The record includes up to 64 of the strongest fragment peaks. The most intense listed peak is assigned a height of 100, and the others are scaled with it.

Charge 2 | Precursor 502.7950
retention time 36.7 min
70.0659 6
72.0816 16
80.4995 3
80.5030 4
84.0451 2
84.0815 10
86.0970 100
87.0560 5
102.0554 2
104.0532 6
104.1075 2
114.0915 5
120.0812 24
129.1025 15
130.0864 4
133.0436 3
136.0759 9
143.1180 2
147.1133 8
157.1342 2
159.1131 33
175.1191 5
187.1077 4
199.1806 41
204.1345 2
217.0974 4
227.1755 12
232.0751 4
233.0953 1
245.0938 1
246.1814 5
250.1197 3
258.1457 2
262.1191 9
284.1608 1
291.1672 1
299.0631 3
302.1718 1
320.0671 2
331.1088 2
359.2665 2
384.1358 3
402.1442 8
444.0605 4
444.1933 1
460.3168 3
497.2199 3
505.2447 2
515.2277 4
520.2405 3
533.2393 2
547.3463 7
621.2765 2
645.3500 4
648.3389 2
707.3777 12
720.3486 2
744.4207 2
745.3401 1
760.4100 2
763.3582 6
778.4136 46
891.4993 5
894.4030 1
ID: LLAC(cam)STIVK (near certain)
Modified residues: carbamidomethylation on C4
Bonds covered: 8 of 8
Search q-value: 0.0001
Source protein: calcium/calmodulin-dependent protein kinase (A0A3Q0KCB8)
Location: 354-362
Measured neutral mass: 1003.575 Da
Labelled peaks: y1 = 147.1133, y2 = 246.1814, y3 = 359.2665, y4 = 460.3168, y5 = 547.3463, y6 = 707.3777, y7 = 778.4136, y8 = 891.4993, b2 = 227.1755, y1-H2O = 129.1025, y1-NH3 = 130.0864, y7-H2O = 760.4100, a2 = 199.1806, int. AC(cam) = 232.0751, int. STI-H2O = 284.1608, int. STI = 302.1718, V immonium = 72.0816, K-NH3 immonium = 84.0815, L/I immonium = 86.0970, C(cam) immonium = 133.0436
Looks chimeric with: SVFNYMDKDNSGK (3+, m/z 502.23): b2 = 187.1077, y2 = 204.1345, y3 = 291.1672, y5 = 520.2405, y7 = 763.3582, y8 = 894.4030

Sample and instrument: The material is from Schistosoma mansoni. The sample: material: esophageal fragment; time: adult, 45 days after mouse infection. For digestion, trypsin was used.